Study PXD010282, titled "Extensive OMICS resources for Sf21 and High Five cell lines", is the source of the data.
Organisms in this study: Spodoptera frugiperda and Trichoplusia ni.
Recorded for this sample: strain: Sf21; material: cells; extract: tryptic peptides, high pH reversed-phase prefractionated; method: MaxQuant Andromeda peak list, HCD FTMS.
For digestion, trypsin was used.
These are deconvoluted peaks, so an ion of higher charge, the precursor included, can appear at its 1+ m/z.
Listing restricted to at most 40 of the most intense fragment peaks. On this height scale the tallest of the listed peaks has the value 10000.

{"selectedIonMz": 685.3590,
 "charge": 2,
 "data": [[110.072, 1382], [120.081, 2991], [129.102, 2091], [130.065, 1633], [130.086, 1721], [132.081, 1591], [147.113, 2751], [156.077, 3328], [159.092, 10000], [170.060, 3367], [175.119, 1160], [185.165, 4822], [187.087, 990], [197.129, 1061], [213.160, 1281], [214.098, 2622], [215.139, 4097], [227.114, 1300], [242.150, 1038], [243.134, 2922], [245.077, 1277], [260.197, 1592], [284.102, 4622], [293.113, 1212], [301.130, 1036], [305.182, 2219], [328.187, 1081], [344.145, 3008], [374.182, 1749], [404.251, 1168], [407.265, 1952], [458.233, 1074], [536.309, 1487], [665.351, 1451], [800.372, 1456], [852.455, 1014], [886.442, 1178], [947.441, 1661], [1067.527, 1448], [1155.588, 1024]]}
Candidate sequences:
1. ELLQGVQEVFAH (0.70)
2. anything else (0.30)
Explained peaks:
mz,ion
110.072,Imm-H
120.081,Imm-F
156.077,y1
215.139,a2
227.114,y2
243.134,b2
374.182,y3
886.442,y8